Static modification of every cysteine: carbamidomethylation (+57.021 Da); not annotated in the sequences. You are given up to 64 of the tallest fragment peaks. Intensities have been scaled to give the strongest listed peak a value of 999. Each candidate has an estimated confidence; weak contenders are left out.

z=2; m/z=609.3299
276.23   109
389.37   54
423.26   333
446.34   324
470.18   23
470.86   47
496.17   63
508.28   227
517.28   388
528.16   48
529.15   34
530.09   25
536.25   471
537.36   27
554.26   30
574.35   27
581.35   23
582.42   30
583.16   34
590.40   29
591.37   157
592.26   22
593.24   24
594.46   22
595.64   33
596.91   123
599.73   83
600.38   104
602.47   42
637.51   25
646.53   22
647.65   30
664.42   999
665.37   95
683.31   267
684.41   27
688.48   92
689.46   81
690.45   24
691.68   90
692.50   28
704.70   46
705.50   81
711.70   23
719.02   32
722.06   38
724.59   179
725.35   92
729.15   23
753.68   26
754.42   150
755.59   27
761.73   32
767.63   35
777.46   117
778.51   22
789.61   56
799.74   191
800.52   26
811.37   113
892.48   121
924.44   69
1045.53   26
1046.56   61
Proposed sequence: EPVDIFAGLTR [0.99]
Modifications: none
Elemental formula: C55H88N14O17
Mass error: +0.0 ppm
Bonds covered: 6 of 10
Observed mass: 1216.645 Da
Assignments: 276.23 is y2, 423.26 is b4-18, 446.34 is y4, 517.28 is y5, 536.25 is b5-18, 537.36 is b5-18 13C, 554.26 is b5, 600.38 is precursor-18^2, 664.42 is y6, 665.37 is y6 13C, 683.31 is b6-18, 684.41 is b6-18 13C, 754.42 is b7-18, 755.59 is b7-18 13C, 777.46 is y7, 778.51 is y7 13C, 811.37 is b8-18, 892.48 is y8, 924.44 is b9-18

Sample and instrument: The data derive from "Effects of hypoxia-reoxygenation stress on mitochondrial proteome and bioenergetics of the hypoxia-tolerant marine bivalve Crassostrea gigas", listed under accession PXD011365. Derived from Magallana gigas. The protease used was trypsin. Fragment m/z values are accurate only to about 0.5.